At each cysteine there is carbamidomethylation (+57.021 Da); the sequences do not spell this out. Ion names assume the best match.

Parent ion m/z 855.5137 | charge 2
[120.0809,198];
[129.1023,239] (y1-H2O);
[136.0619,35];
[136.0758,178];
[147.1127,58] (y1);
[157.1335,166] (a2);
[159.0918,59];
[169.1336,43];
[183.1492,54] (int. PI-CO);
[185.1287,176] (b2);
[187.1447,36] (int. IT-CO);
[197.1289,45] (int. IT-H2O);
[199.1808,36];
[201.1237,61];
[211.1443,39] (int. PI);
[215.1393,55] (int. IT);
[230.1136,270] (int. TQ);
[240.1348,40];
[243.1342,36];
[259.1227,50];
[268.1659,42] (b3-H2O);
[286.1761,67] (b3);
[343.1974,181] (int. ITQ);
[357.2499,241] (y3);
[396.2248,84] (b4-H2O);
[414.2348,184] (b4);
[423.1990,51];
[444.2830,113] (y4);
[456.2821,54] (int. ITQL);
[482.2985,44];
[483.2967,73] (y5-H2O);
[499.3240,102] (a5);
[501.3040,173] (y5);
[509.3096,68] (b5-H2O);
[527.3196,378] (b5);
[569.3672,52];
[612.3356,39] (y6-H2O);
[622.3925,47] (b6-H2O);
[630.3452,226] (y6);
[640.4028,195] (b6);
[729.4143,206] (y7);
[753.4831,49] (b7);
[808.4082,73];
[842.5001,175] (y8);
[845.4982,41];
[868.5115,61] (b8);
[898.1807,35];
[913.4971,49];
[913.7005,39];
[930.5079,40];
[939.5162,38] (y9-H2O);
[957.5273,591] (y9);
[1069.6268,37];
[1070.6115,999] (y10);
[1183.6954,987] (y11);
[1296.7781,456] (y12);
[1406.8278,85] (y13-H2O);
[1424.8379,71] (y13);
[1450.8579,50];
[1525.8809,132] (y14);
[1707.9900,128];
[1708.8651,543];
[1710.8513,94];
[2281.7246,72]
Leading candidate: AITQLILN[+0.9840]LVEGSPIK (very strong, 99%)
Modified residues: deamidation on N8
Elemental formula: C78H136N18O24
Error: +9.0 ppm
Residues whose order the peaks leave open: A1-I2, P14-I15

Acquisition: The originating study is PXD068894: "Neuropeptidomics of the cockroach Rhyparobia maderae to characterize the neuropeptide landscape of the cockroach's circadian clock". Sample conditions: organism: Rhyparobia maderae; material: accessory medulla; health: healthy adult male; extract: 50% methanol, 1% formic acid. The proteins underwent trypsin digestion. MS/MS acquired on Q Exactive Plus.